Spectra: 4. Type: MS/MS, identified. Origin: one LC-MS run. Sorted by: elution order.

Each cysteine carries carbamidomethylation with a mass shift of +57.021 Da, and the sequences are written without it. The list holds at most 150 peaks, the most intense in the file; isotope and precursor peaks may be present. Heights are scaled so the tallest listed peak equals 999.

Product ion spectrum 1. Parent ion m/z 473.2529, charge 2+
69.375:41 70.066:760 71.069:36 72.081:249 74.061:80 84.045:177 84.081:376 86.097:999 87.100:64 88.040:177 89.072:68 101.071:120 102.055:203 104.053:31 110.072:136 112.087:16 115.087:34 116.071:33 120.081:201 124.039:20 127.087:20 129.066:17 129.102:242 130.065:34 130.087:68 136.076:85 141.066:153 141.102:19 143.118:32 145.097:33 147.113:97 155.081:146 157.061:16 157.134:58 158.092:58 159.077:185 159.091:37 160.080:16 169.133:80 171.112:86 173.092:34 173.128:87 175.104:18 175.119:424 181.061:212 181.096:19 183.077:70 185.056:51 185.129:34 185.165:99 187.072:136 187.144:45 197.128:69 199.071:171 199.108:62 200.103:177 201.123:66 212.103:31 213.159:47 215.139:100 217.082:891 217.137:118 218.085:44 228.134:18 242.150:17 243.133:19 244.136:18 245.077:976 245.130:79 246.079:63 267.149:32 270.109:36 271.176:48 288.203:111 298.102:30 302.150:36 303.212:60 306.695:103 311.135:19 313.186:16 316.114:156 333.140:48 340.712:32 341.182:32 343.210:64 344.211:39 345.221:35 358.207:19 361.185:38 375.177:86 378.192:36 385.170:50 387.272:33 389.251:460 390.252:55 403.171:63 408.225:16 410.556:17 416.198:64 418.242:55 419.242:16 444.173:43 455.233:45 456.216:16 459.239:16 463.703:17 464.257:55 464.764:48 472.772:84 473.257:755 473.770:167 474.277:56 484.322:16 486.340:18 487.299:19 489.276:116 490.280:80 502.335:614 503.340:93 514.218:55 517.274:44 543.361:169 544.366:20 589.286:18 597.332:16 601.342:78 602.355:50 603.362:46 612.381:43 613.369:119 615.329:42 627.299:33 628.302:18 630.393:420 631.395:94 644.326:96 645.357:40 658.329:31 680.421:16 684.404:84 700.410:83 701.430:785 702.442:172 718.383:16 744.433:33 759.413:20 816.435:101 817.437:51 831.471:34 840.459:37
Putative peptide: DEAQITLR
Confidence: 99%
Modifications: none
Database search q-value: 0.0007
Matched peaks:
y1: 175.119
y2: 288.203
y3: 389.251
y4: 502.335
y5: 630.393
y6: 701.430
b2: 245.077
b3: 316.114
b4: 444.173
y1-NH3: 158.092
y2-NH3: 271.176
y4-H2O: 484.322
y5-H2O: 612.381
y5-NH3: 613.369
y5-H2O²⁺: 306.695
y6-NH3: 684.404
b3-H2O: 298.102
a1: 88.040
a2: 217.082
precursor²⁺: 473.257
internal-IT-CO: 187.144
internal-IT-H2O: 197.128
internal-AQ: 200.103
internal-IT: 215.139
internal-QI: 242.150
internal-AQI: 313.186
imm T: 74.061
imm E-H2O: 84.045
imm L/I: 86.097
imm Q: 101.071
imm E: 102.055
imm R-NH3: 112.087
imm L/I+i: 87.100
a2+i: 218.085
b2+i: 246.079
y3+i: 390.252
y4+i: 503.340
y5+i: 631.395

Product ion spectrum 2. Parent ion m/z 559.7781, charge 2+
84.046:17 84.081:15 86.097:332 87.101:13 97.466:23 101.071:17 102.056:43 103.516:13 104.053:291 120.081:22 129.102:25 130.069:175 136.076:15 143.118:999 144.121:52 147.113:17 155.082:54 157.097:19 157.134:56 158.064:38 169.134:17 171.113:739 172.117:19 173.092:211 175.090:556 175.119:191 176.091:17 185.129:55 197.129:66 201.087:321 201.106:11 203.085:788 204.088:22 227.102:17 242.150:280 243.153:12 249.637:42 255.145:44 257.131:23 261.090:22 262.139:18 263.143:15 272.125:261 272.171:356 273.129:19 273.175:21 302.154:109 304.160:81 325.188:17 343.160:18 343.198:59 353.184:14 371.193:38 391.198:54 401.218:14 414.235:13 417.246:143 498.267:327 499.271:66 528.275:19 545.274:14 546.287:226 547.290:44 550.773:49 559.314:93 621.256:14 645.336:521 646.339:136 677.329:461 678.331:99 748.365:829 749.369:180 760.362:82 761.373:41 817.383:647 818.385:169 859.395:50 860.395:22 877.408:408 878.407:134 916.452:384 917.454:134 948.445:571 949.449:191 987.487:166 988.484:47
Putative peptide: GLAEAMEIER
Confidence: 99%
Modifications: none
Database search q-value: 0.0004
Matched peaks:
y1: 175.119
y2: 304.160
y3: 417.246
y4: 546.287
y5: 677.329
y6: 748.365
y7: 877.408
y8: 948.445
b2: 171.113
b3: 242.150
b4: 371.193
y4-H2O: 528.275
y7-H2O: 859.395
b4-H2O: 353.184
a2: 143.118
a4: 343.198
precursor-H2O²⁺: 550.773
internal-LA-CO: 157.134
internal-AE-CO: 173.092
internal-AM-CO: 175.090
internal-LA: 185.129
internal-AE: 201.087
internal-AM: 203.085
internal-ME: 261.090
internal-AEA: 272.125
imm E-H2O: 84.046
imm L/I: 86.097
imm E: 102.056
imm M: 104.053
imm L/I+i: 87.101
a2+i: 144.121
b2+i: 172.117
internal-AM-CO+i: 176.091
internal-AM+i: 204.088
b3+i: 243.153
internal-AEA+i: 273.129
y4+i: 547.290
y5+i: 678.331
y6+i: 749.369
y7-H2O+i: 860.395
y7+i: 878.407
y8+i: 949.449

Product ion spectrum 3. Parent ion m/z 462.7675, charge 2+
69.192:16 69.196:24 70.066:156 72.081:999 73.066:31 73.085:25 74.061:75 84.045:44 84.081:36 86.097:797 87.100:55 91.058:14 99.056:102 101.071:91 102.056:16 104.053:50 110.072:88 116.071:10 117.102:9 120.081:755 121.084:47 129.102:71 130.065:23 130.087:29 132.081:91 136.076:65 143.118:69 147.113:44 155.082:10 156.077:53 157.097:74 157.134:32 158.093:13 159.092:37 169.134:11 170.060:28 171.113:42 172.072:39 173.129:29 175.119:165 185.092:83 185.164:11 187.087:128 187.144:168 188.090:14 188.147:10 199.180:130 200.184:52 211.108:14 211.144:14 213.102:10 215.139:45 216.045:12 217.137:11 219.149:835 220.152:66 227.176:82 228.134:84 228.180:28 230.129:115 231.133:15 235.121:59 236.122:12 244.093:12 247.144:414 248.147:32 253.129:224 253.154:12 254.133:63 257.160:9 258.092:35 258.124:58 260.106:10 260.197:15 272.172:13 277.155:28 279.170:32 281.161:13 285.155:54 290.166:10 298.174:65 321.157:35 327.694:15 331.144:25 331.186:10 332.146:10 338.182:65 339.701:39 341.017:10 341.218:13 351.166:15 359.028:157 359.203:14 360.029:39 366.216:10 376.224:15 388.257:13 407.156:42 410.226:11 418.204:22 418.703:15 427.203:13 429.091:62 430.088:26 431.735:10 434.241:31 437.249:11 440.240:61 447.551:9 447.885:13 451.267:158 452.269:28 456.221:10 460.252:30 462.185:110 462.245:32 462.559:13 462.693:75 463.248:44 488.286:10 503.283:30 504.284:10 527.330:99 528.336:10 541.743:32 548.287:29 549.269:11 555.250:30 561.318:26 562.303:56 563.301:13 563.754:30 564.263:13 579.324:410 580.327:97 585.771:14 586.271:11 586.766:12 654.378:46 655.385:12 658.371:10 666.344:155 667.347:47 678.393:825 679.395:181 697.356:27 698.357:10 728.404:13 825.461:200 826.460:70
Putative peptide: VFVQLYR
Confidence: 99%
Modifications: none
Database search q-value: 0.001
Matched peaks:
y1: 175.119
y2: 338.182
y3: 451.267
y4: 579.324
y4²⁺: 290.166
y5: 678.393
y5²⁺: 339.701
y6: 825.461
b2: 247.144
y1-NH3: 158.093
y2-NH3: 321.157
y3-NH3: 434.241
y4-H2O: 561.318
y4-NH3: 562.303
y5-NH3²⁺: 331.186
a2: 219.149
internal-VQ: 228.134
internal-LY: 277.155
internal-VQL: 341.218
internal-FVQL: 488.286
internal-VQLY: 504.284
imm V: 72.081
imm Q-NH3: 84.045
imm L/I: 86.097
imm Q: 101.071
imm F: 120.081
imm Y: 136.076
imm V+i: 73.085
imm L/I+i: 87.100
imm F+i: 121.084
a2+i: 220.152
b2+i: 248.147
y3+i: 452.269
y4-NH3+i: 563.301
y4+i: 580.327
y5+i: 679.395
y6+i: 826.460

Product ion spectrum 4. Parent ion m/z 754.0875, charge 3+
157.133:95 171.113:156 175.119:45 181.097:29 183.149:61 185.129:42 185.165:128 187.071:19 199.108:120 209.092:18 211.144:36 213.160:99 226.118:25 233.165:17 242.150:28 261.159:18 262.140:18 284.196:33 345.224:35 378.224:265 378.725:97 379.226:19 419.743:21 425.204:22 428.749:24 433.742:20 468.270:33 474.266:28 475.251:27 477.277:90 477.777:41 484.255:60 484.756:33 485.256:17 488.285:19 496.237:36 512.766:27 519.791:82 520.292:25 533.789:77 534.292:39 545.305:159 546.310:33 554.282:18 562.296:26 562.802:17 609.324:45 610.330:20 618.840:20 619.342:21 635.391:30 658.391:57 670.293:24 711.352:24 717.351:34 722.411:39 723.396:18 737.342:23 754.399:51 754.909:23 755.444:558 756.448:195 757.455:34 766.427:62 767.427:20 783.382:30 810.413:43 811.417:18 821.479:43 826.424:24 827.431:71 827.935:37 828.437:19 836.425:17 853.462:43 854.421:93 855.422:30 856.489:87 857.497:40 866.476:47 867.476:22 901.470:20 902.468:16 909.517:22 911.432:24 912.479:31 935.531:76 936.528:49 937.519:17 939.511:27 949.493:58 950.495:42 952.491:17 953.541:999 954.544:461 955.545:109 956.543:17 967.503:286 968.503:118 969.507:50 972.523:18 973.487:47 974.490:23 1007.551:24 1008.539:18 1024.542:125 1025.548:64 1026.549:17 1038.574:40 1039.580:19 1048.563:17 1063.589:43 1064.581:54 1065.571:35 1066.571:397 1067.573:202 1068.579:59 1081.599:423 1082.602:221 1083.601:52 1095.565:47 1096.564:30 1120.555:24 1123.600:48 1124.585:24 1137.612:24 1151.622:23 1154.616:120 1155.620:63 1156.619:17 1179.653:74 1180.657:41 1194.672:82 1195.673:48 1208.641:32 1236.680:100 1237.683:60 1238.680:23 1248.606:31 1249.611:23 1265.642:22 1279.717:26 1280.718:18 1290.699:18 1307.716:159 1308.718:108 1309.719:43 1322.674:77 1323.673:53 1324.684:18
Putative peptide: IVALTHMSNVLGAPTPIAEVAR
Confidence: 99%
Modifications: none
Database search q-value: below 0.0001
Matched peaks:
y1: 175.119
y3: 345.224
y4: 474.266
y5: 545.305
y6: 658.391
y7²⁺: 378.224
y8: 856.489
y8²⁺: 428.749
y9: 953.541
y9²⁺: 477.277
y11: 1081.599
y12: 1194.672
y20²⁺: 1024.542
b2: 213.160
b3: 284.196
b6: 635.391
b7: 766.427
b8: 853.462
b9: 967.503
b9²⁺: 484.255
b10: 1066.571
b10²⁺: 533.789
b11: 1179.653
b12: 1236.680
b12²⁺: 618.840
b13: 1307.716
y8-H2O²⁺: 419.743
y9-H2O: 935.531
y9-H2O²⁺: 468.270
y10-NH3: 1007.551
y11-H2O: 1063.589
y11-NH3: 1064.581
y21-NH3²⁺: 1065.571
b9-H2O: 949.493
b9-H2O²⁺: 475.251
b10-H2O: 1048.563
b13-NH3: 1290.699
a2: 185.165
a9: 939.511
a10: 1038.574
a13: 1279.717
internal-AL-CO: 157.133
internal-VA: 171.113
internal-PT-H2O: 181.097
internal-PI-CO: 183.149
internal-AL: 185.129
internal-PT: 199.108
internal-PI: 211.144
internal-GAP: 226.118
internal-LGA: 242.150
internal-PTPIAE: 609.324
y7²⁺+i: 378.725
y7²⁺+2i: 379.226
y9²⁺+i: 477.777
b9²⁺+i: 484.756
b9²⁺+2i: 485.256
b10²⁺+i: 534.292
y5+i: 546.310
internal-PTPIAE+i: 610.330
b12²⁺+i: 619.342
b7+i: 767.427
y8+i: 857.497
y9-H2O+i: 936.528
b9-H2O+i: 950.495
y9+i: 954.544
y9+2i: 955.545
y9+3i: 956.543
b9+i: 968.503
b9+2i: 969.507
a10+i: 1039.580
b10+i: 1067.573
b10+2i: 1068.579
y11+i: 1082.602
y11+2i: 1083.601
b11+i: 1180.657
y12+i: 1195.673
b12+i: 1237.683
b12+2i: 1238.680
a13+i: 1280.718
b13+i: 1308.718
b13+2i: 1309.719

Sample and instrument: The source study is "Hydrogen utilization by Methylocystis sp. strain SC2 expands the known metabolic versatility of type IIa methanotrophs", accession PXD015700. The sample analysed here came from Methylocystis hydrogenophila. The study tests whether the type IIa methanotroph Methylocystis sp. strain SC2 can use hydrogen together with methane to raise biomass and protein yield. Cultures were grown at different CH4/O2 ratios with or without added H2, and their proteomes were compared by label-free proteomics. Recorded for this sample: strain: SC2; material: cells. Cleaved with trypsin. What were the spectra measured on? Q Exactive.